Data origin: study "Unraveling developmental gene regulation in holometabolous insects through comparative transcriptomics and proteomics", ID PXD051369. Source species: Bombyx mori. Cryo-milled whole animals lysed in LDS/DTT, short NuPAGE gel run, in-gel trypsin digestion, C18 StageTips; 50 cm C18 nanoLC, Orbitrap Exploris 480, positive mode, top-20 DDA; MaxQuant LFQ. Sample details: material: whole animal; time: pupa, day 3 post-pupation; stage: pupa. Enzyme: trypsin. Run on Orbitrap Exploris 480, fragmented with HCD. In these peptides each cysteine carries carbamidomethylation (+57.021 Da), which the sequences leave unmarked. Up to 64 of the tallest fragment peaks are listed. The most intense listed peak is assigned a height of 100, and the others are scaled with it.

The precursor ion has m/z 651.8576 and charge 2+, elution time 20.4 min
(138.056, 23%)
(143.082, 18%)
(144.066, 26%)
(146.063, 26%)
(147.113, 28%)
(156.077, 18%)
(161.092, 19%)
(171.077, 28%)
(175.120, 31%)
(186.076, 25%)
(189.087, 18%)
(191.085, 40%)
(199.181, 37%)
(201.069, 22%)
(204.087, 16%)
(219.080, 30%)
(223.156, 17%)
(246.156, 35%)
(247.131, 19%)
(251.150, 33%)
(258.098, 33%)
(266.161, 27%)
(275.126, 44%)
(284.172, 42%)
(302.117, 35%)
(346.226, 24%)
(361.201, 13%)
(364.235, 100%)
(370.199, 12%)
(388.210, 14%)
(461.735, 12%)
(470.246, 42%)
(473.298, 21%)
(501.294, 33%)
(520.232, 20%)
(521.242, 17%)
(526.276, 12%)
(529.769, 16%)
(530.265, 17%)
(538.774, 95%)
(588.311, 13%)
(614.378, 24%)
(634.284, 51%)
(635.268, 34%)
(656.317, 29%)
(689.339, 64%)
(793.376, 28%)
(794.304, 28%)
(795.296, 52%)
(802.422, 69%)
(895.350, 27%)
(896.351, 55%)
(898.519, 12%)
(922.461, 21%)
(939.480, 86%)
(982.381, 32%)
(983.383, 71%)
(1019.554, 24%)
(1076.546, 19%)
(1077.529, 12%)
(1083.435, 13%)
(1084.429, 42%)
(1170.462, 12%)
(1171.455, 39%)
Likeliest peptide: LIHHIYNQHK (0.99)
Precursor mass error: +1.0 ppm
Bonds covered: 7 of 9
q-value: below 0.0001
Taxon: Bombyx mori
Observed mass: 1301.701 Da
Order not fixed by the main ion series: N7-Q8
Explained peaks: 147.11 (y1), 199.18 (a2), 266.16 (y2-H2O), 284.17 (y2), 346.23 (b3-H2O), 364.24 (b3), 388.21 (IHH internal), 461.74 (y7-NH3 2+), 470.25 (y7 2+), 473.30 (a4), 501.29 (b4), 526.28 (y4), 530.27 (y8-NH3 2+), 538.77 (y8 2+), 614.38 (b5), 689.34 (y5), 802.42 (y6), 922.46 (y7-NH3), 939.48 (y7), 1019.55 (b8), 1076.55 (y8)
Apparently also in the isolation window: MSTSTCNCNAR/2 at m/z 651.26, with 175.12 (y1), 219.08 (b2), 246.16 (y2), 520.23 (y4), 794.30 (y6), 895.35 (y7), 982.38 (y8), 1083.44 (y9), 1170.46 (y10)